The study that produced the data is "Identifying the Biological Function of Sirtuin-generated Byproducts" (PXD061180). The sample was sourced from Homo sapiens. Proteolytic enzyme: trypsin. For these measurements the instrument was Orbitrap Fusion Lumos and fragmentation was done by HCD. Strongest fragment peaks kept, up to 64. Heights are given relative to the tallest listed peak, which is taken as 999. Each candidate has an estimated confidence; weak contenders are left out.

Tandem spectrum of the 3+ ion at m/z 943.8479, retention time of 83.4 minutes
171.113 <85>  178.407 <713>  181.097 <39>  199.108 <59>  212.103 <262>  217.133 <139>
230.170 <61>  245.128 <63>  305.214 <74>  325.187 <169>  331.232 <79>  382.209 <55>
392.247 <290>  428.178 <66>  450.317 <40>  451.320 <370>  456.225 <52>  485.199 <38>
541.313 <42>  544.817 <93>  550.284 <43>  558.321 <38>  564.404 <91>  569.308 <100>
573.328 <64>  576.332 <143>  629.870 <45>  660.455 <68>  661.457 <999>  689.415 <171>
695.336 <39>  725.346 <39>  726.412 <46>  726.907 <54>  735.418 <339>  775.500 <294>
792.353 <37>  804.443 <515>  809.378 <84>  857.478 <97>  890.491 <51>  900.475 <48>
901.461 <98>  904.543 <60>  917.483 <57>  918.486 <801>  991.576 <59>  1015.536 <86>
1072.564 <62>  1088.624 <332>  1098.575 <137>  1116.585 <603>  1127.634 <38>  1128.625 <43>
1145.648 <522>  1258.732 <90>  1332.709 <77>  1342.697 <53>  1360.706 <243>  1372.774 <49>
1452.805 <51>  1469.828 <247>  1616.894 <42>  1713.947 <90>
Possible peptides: {"[TMTpro]-SPSLDNPTPFPNLGPSENPLK[TMTpro]": "confident"}
Modifications: a TMTpro tag on the N-terminus and a TMTpro tag on K21 | Mass error: +0.5 ppm | Protein match: Interferon regulatory factor 3 (IRF3, Q14653) | Measured neutral mass: 2828.522 Da
Ion assignments: 171.11 LG internal; 181.10 PT-H2O internal; 199.11 PT internal; 212.10 NP internal; 217.13 PF-CO internal; 245.13 PF internal; 305.21 tag ion; 325.19 PNL internal; 331.23 y3++; 382.21 PNLG internal; 392.25 b1+; 428.18 DNPT internal; 451.32 y1+; 456.23 PFPN internal; 544.82 y7++; 558.32 b3-H2O+; 564.40 y2+; 569.31 PFPNL internal; 573.33 y8++; 576.33 b3+; 629.87 y9++; 661.46 y3+; 689.42 b4+; 726.41 y11-H2O++; 726.91 y11-NH3++; 735.42 y11++; 775.50 y4+; 804.44 b5+; 857.48 y13++; 890.49 a6+; 900.48 b6-H2O+; 901.46 b6-NH3+; 904.54 y5+; 918.49 b6+; 991.58 y6+; 1015.54 b7+; 1088.62 y7+; 1098.58 b8-H2O+; 1116.59 b8+; 1127.63 y8-H2O+; 1128.63 y8-NH3+; 1145.65 y8+; 1258.73 y9+; 1332.71 a10+; 1342.70 b10-H2O+; 1360.71 b10+; 1372.77 y10+; 1452.81 y11-NH3+; 1469.83 y11+; 1616.89 y12+; 1713.95 y13+